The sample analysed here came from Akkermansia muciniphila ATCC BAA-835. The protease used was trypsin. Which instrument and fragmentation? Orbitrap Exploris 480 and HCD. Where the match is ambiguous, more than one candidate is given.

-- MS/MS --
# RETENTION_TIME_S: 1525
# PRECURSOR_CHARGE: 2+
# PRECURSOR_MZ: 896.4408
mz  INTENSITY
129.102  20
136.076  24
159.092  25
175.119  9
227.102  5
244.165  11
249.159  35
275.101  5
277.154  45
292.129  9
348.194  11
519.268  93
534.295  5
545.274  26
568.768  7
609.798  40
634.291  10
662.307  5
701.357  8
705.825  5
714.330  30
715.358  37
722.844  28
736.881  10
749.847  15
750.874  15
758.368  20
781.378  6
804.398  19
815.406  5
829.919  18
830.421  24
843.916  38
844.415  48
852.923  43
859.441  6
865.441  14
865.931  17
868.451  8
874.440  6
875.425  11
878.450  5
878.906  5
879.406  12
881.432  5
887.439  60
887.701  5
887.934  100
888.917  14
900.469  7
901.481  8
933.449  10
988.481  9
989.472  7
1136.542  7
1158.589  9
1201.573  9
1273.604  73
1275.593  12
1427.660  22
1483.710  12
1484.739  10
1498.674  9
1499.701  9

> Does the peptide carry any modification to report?
None.

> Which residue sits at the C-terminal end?
Serine, S.

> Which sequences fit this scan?
YLAPEEREAVDRAWS
Estimated confidence: confident

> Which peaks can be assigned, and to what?
y2 292.129; y4 519.268; y5 634.291; y7 804.398; y8 933.449; y9 2+ 545.274; y10 2+ 609.798; y12 2+ 722.844; y13 2+ 758.368; b2 277.154; b3 348.194; b7 859.441; b8 988.481; b10 1158.589; b11 1273.604; b12 2+ 715.358; b13 2+ 750.874; b14 2+ 843.916; y10-NH3 1201.573; y12-NH3 1427.660; y12-NH3 2+ 714.330; y13-NH3 1498.674; y13-NH3 2+ 749.847; b13-NH3 1483.710; a2 249.159; precursor-H2O 2+ 887.439; precursor-NH3 2+ 887.934; internal PE 227.102; immonium Y 136.076; immonium W 159.092; b14 2+ isotope 844.415

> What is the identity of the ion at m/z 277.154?
The m/z 277.154 peak is b2, meaning the first 2 residues (YL), charge 1+.

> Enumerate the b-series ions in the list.
b2, b3, b7, b8, b10, b11, b12, b13 and b14.

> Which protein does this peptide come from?
Uncharacterized protein (Amuc_1272, B2URL2), residues 264 to 278.

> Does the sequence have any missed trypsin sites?
2: after R7 and R12.